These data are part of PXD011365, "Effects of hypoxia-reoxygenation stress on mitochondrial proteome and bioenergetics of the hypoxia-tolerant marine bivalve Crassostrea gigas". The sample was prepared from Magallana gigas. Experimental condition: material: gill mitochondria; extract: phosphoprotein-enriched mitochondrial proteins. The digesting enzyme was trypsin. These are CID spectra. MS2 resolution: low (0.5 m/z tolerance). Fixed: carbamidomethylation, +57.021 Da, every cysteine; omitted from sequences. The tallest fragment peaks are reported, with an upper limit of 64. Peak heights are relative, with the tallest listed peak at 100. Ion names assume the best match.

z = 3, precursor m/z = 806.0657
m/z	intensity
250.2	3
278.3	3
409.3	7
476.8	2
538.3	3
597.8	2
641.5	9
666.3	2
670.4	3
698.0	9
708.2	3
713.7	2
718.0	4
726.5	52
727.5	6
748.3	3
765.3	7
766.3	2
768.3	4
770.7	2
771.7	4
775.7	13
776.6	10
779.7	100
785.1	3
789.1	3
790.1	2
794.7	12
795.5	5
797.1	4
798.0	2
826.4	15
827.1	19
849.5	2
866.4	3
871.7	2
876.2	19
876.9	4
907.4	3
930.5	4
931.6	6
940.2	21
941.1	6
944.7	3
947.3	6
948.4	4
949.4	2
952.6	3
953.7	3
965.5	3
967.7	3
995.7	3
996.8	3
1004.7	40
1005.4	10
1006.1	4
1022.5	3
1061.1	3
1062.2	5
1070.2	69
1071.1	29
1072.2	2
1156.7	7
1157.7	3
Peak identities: 952.6 y_8 | 641.5 y_11^2+ | 698.0 y_12^2+ | 726.5 y_13^2+ | 775.7 y_14^2+ | 826.4 y_15^2+ | 876.2 y_16^2+ | 940.2 y_17^2+ | 1004.7 y_18^2+ | 1070.2 y_19^2+ | 278.3 b_2 | 409.3 b_3 | 538.3 b_4 | 666.3 b_5 | 765.3 b_6 | 866.4 b_7 | 965.5 b_8 | 1022.5 b_9 | 748.3 b_6-NH3 | 1005.4 b_9-NH3 | 250.2 a_2 | 766.3 b_6 M+1
Peptide call: NYMEQVTVGLSQNPHLTVEEK (very strong, 99%)
Modifications: none | Formula: C104H166N28O36S | Calculated mass: 2415.1740 Da | Precursor mass error: +0.5 ppm | Share of listed intensity explained: 50% | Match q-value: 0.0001 | Protein match: Small ribosomal subunit protein mS31 (A0A8W8JDX6) | Residues: 1407-1427 | Measured neutral mass: 2415.175 Da